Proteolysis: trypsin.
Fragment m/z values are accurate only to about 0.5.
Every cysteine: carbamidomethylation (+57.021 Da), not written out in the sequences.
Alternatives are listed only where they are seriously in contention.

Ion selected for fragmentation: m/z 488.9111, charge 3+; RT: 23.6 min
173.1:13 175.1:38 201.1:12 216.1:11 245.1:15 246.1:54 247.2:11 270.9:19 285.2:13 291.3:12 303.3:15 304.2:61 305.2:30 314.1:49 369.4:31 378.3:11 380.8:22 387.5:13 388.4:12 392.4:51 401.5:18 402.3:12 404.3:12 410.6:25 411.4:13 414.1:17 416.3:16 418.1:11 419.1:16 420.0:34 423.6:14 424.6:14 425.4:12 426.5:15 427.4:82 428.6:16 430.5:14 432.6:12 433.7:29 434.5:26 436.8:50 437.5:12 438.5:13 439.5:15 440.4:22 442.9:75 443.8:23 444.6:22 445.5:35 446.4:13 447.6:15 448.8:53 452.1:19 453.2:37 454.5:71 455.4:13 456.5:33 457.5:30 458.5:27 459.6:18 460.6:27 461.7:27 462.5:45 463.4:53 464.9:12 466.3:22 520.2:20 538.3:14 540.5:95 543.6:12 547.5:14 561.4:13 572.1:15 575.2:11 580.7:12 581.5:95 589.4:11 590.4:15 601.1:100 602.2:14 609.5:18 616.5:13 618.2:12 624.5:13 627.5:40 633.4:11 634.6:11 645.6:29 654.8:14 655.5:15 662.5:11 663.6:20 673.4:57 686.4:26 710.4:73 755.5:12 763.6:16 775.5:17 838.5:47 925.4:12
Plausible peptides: unknown